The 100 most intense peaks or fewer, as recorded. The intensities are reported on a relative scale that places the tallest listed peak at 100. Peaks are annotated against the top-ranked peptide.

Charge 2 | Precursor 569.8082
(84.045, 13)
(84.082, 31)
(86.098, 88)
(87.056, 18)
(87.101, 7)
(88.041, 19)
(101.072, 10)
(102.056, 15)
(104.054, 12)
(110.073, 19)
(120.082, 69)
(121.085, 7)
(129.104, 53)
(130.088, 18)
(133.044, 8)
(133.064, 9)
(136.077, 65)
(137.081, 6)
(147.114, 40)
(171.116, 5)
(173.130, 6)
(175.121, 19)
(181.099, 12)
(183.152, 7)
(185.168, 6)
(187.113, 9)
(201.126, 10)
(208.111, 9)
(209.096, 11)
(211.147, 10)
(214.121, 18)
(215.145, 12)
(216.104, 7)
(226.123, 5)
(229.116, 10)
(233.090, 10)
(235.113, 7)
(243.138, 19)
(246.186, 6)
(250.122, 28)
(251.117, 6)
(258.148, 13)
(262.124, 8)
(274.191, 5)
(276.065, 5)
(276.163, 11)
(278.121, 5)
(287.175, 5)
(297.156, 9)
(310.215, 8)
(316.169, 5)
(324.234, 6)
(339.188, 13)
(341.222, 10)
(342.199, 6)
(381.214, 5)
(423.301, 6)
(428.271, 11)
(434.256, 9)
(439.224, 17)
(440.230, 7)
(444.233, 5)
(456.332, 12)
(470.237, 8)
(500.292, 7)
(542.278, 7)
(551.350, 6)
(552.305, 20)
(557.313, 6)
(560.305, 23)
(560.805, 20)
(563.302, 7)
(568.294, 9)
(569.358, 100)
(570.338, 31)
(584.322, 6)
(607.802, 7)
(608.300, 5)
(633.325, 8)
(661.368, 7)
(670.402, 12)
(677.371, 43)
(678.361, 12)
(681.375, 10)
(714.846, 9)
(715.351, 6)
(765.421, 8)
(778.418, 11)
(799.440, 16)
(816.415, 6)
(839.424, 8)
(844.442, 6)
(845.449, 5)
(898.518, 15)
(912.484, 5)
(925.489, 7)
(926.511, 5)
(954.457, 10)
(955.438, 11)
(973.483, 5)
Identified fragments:
147.114,y1 +K
381.214,y3 +FS
677.371,y7
339.188,y7++
778.418,y8 +T
925.489,y9 +F
214.121,b3 +GGV
129.104,y1-H2O
130.088,y1-NH3
444.233,b5-H2O
87.056,a2
84.082,imm. K-NH3
120.082,imm. F
121.085,imm. F M+1
Candidate peptides:
1) GGVFTPGAAFSK (likely)
Observed mass: 1137.602 Da

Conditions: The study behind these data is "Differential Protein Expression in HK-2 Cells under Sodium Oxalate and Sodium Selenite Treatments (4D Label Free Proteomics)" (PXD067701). This one is from Homo sapiens. Conditions of this sample: strain: HK-2; material: cells. The proteins underwent trypsin digestion. Fragmentation was carried out by HCD, with Q Exactive as the instrument.